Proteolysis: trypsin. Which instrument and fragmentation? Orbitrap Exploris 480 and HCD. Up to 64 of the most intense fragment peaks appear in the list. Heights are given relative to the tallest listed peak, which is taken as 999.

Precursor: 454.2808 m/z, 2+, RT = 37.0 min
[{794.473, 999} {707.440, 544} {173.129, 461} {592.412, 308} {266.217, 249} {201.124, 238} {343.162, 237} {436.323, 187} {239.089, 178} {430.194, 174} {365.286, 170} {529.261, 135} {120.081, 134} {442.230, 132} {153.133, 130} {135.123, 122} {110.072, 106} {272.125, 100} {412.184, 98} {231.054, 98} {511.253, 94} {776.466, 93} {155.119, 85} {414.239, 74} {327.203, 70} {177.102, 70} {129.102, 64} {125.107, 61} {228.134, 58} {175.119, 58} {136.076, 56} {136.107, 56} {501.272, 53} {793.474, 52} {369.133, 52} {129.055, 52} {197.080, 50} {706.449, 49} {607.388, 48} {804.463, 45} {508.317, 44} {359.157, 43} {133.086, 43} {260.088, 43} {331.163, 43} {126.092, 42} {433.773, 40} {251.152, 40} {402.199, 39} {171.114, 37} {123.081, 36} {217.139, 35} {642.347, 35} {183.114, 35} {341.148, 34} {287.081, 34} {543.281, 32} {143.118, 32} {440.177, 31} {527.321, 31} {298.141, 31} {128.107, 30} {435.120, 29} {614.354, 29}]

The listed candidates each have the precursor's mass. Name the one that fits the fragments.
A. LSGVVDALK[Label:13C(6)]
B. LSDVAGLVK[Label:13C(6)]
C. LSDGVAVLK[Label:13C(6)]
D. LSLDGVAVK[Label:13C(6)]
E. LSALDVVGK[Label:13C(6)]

Candidate C.

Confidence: firm
Matched peaks:
135.123  y1-H2O
136.107  y1-NH3
143.118  internal VA-CO
153.133  y1
171.114  internal VA
173.129  a2
183.114  b2-H2O
201.124  b2
228.134  internal GVA
260.088  internal SDG
266.217  y2
272.125  internal DGV
298.141  b3-H2O
327.203  internal GVAV
343.162  internal DGVA
359.157  internal SDGV
365.286  y3
436.323  y4
543.281  b6
592.412  y6
614.354  a7
642.347  b7
707.440  y7
776.466  y8-H2O
794.473  y8